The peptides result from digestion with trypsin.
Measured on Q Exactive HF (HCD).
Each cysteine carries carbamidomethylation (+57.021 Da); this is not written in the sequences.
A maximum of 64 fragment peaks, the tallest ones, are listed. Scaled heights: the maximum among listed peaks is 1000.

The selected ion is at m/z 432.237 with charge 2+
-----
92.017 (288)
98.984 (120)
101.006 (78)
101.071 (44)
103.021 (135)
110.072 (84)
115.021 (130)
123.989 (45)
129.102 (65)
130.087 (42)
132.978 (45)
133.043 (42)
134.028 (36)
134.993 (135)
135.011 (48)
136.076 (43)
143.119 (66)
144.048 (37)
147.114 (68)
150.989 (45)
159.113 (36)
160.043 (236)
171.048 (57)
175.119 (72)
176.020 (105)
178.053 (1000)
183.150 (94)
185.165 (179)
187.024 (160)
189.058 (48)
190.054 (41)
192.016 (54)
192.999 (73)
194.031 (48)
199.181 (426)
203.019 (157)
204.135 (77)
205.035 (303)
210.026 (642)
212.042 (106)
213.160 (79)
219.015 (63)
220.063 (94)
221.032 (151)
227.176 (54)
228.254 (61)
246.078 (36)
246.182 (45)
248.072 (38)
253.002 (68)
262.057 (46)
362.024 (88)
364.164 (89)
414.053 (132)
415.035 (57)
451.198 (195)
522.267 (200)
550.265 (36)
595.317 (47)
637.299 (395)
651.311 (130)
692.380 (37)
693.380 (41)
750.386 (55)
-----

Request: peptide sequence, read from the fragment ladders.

Precursor: m/z 432.237; charge: 2+; neutral mass: 862.459 Da.

y series, read from the C-terminus, beginning at water plus a proton (19.018):
y1 147.114: +128.096 = K
y2 204.135: +57.021 = G
y3 364.164: +160.029 = C(+57.02)
y4 451.198: +87.034 = S
y5 550.265: +99.067 = V
y6 637.299: +87.034 = S
y7 750.386: +113.087 = L/I
Beyond the last y ion, up to the whole peptide (MH+): 113.08 = L/I

The peptide LISVSCGK is the match, with a theoretical mass of 862.458 Da. Note that the steps do not separate L from I.

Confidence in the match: high, 99%
Ion assignments:
147.114 y_1
204.135 y_2
364.164 y_3
451.198 y_4
550.265 y_5
637.299 y_6
750.386 y_7
227.176 b_2
129.102 y_1-H2O
130.087 y_1-NH3
199.181 a_2
133.043 imm. C(cam)